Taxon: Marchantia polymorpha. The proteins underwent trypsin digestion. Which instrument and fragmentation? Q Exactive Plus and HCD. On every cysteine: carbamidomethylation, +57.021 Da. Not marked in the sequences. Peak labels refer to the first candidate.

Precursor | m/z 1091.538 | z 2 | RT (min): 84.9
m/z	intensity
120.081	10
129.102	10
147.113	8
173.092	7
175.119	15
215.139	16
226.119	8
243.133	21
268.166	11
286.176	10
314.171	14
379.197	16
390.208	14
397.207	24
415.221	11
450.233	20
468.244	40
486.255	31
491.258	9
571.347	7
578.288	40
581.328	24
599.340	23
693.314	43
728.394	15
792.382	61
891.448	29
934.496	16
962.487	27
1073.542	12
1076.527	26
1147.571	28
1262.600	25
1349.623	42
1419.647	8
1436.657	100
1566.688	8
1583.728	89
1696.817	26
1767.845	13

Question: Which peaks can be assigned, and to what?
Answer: y1 (175.119), y3 (390.208), y4 (491.258), y5 (578.288), y6 (693.314), y7 (792.382), y8 (891.448), y9 (962.487), y10 (1076.527), y11 (1147.571), y12 (1262.600), y13 (1349.623), y14 (1436.657), y15 (1583.728), y16 (1696.817), y17 (1767.845), b2 (243.133), b3 (314.171), b4 (415.221), b5 (486.255), b6 (599.340), y14-NH3 (1419.647), y15-NH3 (1566.688), b4-H2O (397.207), b5-H2O (468.244), b6-H2O (581.328), b7-H2O (728.394), a2 (215.139), a3 (286.176), a6 (571.347), int(AT) (173.092), F immonium (120.081)

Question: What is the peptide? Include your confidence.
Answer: ELATALFSSDANAVVDSTSQR (99%)

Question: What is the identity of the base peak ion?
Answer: At m/z 1436.657: y14, corresponding to the last 14 residues (SSDANAVVDSTSQR), charge 1+.

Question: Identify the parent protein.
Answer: Conserved oligomeric Golgi complex subunit 6 (AXG93_3873s1100, A0A176VJL8), residues 295 to 315.

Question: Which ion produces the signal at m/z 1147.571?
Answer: m/z 1147.571 is due to y11, that is, the last 11 residues (ANAVVDSTSQR), charge 1+.

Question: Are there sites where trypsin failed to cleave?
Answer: It has none.